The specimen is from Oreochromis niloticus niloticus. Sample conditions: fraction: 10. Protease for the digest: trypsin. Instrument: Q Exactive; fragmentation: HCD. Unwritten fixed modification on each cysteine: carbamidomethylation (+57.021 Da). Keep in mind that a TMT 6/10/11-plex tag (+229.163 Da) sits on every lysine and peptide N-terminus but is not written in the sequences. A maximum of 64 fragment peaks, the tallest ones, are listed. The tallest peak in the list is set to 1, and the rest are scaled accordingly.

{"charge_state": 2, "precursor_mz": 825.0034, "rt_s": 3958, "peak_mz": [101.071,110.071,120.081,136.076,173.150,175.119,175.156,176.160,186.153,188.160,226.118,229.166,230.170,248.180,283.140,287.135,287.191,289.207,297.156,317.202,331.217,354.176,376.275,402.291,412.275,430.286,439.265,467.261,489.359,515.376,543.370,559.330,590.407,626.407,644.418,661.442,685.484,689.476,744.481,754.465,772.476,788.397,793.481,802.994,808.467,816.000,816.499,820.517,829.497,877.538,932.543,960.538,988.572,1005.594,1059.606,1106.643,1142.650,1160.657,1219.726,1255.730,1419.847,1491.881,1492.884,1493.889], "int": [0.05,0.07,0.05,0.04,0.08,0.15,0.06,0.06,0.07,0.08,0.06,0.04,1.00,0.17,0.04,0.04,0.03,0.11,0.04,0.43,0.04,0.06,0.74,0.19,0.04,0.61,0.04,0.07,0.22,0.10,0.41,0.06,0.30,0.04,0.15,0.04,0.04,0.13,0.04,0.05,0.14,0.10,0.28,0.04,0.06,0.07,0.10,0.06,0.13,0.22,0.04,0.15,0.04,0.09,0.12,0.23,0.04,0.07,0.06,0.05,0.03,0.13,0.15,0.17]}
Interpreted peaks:
ion	m/z
imm(Q)	101.071
cleaved tag	230.170
internal-TQG	287.135
a1	289.207
b1	317.202
y1	376.275
a2	402.291
b2-18	412.275
b2	430.286
y2	489.359
a3	515.376
b3	543.370
y3	590.407
b4-18	626.407
b4	644.418
y4	689.476
a5	744.481
b5-18	754.465
b5	772.476
precursor-18(2+)	816.000
precursor-17(2+)	816.499
y5	820.517
b6	829.497
y6	877.538
a7	932.543
b7	960.538
y7-17	988.572
y7	1005.594
b8	1059.606
y8	1106.643
b9-18	1142.650
b9	1160.657
y9	1219.726
b10-18	1255.730
ID: SLITQGMVTIK (99%)
Modifications: only the fixed ones
Theoretical neutral mass: 1647.9999 Da
Explained intensity: 73%
Bonds covered: 10 of 10
Protein: von Willebrand factor A domain-containing protein 7 (vwa11, I3J676)
Protein's organism: Oreochromis niloticus
Precursor neutral mass: 1647.992 Da
Residues whose order the peaks leave open: none